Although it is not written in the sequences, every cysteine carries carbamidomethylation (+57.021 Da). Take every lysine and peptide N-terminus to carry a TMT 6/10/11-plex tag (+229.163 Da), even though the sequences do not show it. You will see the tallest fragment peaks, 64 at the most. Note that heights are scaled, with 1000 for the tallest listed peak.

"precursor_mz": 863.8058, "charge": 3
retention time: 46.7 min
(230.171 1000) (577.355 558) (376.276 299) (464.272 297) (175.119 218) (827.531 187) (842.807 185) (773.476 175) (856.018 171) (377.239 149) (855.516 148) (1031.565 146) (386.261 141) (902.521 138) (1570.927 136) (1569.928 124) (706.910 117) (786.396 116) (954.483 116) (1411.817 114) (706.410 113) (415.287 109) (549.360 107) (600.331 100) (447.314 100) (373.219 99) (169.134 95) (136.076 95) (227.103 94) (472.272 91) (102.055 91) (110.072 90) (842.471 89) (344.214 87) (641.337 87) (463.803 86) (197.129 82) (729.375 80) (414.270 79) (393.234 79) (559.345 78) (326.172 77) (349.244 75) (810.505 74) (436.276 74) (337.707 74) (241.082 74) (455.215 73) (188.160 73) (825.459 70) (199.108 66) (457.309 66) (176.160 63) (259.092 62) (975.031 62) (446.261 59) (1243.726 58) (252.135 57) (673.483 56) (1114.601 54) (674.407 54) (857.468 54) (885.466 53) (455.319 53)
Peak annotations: 175.12: y1, 373.22: y3, 827.53: y5, 414.27: y5++, 463.80: y6++, 1243.73: y9, 1411.82: y11, 706.41: y11++, 377.24: b1, 464.27: b2, 577.36: b3, 674.41: b4, 773.48: b5, 902.52: b6, 1031.57: b7, 810.51: y5-NH3, 446.26: b2-H2O, 559.35: b3-H2O, 1114.60: b8-CH4SO, 349.24: a1, 436.28: a2, 549.36: a3, 842.47: precursor-CH4SO+++, 326.17: internal PVE, 455.22: internal PVEE, 102.06: Imm-E, 230.17: intact tag, 706.91: y11++ 13C, 842.81: precursor-CH4SO+++ 13C
Peptide: FSLPVEEM[Oxidation]PATSEVPKPTR
Chance of being right: 0.99
Formula: C110[13C]8H191N25[15N]2O35S | Precursor mass error: +1.2 ppm | Intensity explained: 58% | Bonds covered: 13 of 18 | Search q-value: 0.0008 | Protein match: Nesprin-2 (Syne2, Q6ZWQ0) | Organism: Mus musculus | Neutral mass: 2588.396 Da | Order taken from the database: P9-A10, T11-E13, P15-K16, P17-T18

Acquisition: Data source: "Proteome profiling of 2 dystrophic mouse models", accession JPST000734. Taxonomy: Mus musculus. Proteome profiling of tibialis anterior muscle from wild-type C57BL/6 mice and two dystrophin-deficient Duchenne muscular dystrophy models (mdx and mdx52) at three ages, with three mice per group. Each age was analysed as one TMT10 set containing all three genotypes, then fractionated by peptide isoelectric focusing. Experimental condition: strain: C57BL/6 background; material: tibialis anterior muscle; health: mixed: healthy and Duchenne muscular dystrophy models; time: 16 weeks of age; multiplexed genotypes: wild type, mdx, mdx52 (3 mice each); fraction: IEF fraction 71. The enzyme used for digestion was trypsin. Fragmentation: HCD; instrument: Q Exactive.